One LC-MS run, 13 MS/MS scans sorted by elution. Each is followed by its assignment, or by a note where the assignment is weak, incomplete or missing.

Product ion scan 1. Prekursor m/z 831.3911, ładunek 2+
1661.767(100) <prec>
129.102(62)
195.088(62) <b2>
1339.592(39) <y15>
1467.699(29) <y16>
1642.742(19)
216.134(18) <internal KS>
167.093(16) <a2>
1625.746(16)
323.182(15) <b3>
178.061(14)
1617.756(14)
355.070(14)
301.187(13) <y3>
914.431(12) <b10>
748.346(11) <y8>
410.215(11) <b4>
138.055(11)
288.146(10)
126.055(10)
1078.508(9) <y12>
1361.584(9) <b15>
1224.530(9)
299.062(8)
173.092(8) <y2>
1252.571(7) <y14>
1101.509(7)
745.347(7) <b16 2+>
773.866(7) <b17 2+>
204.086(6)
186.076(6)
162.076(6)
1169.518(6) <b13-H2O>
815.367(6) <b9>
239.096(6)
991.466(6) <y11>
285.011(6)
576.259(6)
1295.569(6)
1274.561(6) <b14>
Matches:
- GHKSSSSGSVGESSSKGP, 0.99
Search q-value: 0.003
Residues the ladder does not order: G1-H2, G8-S9, G11-S14

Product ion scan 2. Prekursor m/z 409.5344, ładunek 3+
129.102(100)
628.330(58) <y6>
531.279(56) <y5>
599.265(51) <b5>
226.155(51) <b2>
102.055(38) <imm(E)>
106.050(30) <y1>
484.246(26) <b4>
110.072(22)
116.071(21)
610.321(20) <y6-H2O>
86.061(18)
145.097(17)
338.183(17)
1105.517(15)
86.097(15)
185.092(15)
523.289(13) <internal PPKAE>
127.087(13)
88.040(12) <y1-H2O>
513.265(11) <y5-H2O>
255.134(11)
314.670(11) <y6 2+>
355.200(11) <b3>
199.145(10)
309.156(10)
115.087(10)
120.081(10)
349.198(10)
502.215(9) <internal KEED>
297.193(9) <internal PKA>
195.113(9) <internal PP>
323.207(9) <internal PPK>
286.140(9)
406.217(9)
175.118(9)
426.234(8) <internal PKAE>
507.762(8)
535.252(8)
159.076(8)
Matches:
- PKEEDPPKAES, 0.98
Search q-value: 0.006
Residues the ladder does not order: P1-K2, P7-E10

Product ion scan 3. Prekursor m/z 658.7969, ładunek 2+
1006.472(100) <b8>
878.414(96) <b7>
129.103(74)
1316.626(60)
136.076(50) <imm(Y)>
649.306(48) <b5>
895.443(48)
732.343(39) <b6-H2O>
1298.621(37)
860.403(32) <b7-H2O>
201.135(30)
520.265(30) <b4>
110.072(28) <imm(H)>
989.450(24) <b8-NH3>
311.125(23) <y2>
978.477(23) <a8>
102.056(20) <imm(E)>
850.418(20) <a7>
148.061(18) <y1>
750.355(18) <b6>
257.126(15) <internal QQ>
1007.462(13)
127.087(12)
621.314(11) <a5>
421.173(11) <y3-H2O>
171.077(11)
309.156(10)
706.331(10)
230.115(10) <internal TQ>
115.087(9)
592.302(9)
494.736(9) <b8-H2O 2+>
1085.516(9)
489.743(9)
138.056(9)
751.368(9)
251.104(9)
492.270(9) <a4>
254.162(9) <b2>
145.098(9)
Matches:
- PREHETQQYE, 0.99
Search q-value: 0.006
Residues the ladder does not order: P1-R2, E3-H4

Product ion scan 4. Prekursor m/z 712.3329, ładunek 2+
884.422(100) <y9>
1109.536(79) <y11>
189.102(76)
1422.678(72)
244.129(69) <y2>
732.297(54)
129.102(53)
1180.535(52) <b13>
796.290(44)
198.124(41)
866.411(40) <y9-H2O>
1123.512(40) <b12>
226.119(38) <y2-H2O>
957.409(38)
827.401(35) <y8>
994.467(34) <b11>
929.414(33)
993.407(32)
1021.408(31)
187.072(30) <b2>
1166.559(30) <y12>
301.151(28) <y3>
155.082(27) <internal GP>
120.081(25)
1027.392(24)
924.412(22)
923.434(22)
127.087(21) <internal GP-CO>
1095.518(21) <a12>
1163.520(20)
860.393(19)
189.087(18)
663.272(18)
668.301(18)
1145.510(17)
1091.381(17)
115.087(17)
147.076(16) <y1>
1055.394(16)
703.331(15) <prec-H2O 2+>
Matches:
- GEAGPQGPRGSEGPQ, 0.99
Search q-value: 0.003
Residues the ladder does not order: G1-E2, P5-Q6, P8-S11

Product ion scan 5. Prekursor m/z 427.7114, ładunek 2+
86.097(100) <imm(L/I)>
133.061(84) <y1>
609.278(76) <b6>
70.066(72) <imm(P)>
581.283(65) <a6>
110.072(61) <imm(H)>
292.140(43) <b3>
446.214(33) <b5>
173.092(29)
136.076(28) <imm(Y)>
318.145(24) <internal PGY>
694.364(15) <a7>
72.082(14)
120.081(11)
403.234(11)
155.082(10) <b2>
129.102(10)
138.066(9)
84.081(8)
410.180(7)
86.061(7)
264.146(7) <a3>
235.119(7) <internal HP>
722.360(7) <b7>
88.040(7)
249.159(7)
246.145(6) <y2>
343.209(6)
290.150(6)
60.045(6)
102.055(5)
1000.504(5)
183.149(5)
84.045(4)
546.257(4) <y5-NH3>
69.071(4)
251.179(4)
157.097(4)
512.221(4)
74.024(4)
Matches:
- PGHPGYIN, 0.85
- anything else, 0.15
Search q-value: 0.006
Residues the ladder does not order: P1-G2, P4-G5

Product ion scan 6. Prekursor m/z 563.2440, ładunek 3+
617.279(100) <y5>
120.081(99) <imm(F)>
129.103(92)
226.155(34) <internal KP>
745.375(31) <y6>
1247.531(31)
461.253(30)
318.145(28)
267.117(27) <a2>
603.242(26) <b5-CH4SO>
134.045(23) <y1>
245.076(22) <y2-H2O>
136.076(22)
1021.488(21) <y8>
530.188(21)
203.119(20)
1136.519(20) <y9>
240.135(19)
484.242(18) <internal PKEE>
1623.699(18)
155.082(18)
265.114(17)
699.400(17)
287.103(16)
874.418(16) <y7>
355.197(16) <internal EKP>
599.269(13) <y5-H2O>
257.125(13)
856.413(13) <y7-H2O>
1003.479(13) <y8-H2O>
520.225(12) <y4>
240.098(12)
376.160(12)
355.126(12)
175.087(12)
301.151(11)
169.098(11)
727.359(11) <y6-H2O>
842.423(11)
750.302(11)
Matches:
- M[Oxidation]FEQDFEKPKEED, 0.99
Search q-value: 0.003
Residues the ladder does not order: M1-Q4, K10-E12

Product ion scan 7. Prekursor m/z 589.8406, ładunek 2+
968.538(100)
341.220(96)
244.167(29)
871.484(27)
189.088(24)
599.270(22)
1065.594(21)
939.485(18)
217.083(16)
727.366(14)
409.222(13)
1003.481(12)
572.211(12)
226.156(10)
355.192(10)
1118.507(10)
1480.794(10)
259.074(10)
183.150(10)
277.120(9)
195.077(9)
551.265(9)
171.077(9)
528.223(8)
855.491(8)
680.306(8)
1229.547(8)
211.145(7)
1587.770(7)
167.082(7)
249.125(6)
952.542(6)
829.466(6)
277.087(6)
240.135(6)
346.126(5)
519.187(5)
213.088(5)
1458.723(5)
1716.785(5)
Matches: no reliable match

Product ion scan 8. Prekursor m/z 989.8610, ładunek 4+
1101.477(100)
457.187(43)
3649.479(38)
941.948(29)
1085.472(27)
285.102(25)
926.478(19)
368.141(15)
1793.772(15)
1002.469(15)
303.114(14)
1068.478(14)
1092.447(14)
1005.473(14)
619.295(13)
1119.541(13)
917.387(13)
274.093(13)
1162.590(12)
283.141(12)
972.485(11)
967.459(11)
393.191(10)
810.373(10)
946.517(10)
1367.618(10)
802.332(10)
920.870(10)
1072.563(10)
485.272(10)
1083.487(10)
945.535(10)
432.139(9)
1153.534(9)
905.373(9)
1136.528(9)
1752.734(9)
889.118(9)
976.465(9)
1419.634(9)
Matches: unknown

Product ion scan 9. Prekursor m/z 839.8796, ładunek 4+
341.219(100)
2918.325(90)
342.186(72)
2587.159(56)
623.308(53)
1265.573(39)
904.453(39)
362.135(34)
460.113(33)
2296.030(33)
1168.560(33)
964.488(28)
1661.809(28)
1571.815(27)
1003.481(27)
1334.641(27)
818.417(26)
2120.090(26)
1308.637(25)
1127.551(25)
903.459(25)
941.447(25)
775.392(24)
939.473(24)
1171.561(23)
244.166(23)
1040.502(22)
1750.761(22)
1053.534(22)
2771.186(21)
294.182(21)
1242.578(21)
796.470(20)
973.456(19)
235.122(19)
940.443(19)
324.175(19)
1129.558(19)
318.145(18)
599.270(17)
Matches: no reliable match

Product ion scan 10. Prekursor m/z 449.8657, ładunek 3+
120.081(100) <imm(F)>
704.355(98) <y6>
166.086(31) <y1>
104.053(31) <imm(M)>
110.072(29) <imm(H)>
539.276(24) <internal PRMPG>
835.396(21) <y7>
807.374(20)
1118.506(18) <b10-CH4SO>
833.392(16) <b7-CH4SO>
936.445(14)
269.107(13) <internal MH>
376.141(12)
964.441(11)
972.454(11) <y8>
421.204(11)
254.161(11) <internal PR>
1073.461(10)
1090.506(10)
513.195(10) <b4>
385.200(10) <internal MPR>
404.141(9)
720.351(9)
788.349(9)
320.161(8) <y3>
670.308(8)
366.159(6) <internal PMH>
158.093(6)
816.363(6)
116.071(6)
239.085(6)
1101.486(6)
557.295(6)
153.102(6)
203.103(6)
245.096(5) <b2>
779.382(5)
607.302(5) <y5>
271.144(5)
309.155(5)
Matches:
- M[Oxidation]PMHMPRMPGF, 0.90
- MPM[Oxidation]HMPRMPGF, 0.05
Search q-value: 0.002
Residues the ladder does not order: M1-P2, R7-M8, P9-G10

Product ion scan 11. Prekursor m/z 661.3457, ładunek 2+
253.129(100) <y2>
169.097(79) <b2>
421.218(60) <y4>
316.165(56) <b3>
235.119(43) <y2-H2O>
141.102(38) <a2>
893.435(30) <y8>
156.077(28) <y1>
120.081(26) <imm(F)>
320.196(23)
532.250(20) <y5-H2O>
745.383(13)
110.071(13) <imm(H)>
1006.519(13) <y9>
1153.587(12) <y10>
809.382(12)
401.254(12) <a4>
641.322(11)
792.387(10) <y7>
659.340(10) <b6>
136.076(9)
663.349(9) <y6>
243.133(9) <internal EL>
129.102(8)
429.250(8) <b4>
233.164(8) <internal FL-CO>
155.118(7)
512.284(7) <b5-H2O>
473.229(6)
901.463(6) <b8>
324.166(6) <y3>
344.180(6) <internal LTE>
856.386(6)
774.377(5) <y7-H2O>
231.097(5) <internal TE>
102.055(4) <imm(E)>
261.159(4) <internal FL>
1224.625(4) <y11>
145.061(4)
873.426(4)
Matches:
- PAFLTELEPAPH, 0.99
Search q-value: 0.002
Residues the ladder does not order: L7-E8

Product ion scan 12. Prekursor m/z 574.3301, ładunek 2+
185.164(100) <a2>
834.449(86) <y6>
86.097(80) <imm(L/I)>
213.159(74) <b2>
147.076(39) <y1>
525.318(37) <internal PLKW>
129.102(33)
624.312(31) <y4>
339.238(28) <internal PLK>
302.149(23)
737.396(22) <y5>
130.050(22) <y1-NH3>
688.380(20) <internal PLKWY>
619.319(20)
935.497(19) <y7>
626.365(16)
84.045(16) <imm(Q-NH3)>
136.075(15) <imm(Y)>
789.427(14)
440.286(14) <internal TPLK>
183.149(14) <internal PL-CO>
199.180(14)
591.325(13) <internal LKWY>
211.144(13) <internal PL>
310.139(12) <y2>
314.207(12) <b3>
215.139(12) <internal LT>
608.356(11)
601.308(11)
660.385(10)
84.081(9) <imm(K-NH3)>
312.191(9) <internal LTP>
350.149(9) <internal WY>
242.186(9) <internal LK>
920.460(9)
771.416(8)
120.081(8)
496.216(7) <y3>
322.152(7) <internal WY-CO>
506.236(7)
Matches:
- VLTPLKWYQ, 0.99
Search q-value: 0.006
Residues the ladder does not order: V1-L2

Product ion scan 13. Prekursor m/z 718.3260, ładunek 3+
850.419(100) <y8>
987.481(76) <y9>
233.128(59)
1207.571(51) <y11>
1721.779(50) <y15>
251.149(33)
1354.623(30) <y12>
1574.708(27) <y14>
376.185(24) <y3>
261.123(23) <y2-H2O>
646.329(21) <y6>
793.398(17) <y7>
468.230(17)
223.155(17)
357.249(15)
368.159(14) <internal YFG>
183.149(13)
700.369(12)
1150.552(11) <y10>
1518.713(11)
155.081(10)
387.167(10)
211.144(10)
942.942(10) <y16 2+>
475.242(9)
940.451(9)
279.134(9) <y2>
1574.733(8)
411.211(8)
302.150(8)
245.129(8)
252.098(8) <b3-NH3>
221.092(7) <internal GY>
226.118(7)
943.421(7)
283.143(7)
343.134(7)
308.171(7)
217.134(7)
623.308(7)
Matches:
- GNPYFGYFGYHGFGGRPPY, 0.99
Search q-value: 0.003
Residues the ladder does not order: G1-P3, G6-Y7, G14-R16, P18-Y19

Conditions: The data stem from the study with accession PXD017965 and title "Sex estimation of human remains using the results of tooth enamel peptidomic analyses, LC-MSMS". Organism of origin: Homo sapiens. Enamel etched with 1.5 M HCl (three 4-min or one 10-min incubation), dried, desalted on SDB-XC StageTips; nanoLC on 50 cm C18 column, Q Exactive Plus, data-dependent HCD MS/MS. Sample details: material: tooth enamel (archaeological remains). Digestion enzyme: none used.